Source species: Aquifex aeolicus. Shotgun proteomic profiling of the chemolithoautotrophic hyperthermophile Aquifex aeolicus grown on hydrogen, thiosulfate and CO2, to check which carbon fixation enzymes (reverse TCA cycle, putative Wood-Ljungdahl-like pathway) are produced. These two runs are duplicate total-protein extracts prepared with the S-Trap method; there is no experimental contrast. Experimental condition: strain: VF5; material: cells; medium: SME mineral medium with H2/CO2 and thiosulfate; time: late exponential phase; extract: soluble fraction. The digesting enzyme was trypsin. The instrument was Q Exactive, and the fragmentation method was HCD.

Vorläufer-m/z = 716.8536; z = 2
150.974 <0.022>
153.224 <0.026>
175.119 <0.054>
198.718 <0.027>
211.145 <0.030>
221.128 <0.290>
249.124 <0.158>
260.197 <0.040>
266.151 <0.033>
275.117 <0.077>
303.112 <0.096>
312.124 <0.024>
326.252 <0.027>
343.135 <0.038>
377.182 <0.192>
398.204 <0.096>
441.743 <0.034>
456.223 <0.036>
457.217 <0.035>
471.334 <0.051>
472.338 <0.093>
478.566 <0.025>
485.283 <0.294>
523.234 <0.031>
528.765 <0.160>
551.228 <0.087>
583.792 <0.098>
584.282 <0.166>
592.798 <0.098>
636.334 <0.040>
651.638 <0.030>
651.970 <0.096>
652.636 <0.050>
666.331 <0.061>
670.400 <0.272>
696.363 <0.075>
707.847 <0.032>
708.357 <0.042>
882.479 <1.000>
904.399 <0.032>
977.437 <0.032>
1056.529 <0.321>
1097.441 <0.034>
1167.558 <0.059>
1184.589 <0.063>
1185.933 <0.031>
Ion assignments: y1+ at 175.119, y4+ at 485.283, y6+ at 670.400, y8+ at 882.479, y8++ at 441.743, y9+ at 1056.529, y9++ at 528.765, y10+ at 1184.589, y10++ at 592.798, y11++ at 666.331, b2+ at 249.124, b3+ at 377.182, b4+ at 551.228, y10-NH3+ at 1167.558, y10-H2O++ at 583.792, y10-NH3++ at 584.282, a2+ at 221.128, a4+ at 523.234, parent-H2O++ at 707.847, internal-QC(+71.04)-CO at 275.117, internal-QC(+71.04) at 303.112, internal-PDGK at 398.204
Interpretation: TFQC(+71.04)PDGKPVNR
Probability: 90%
Mods: propionamide on C4; Chemical formula: C61H97N19O19S; Calculated mass: 1431.6929 Da; Share of listed intensity explained: 79%; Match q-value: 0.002; Protein's organism: Aquifex aeolicus; Order not fixed by the main ion series: P5-D6, G7-K8, P9-N11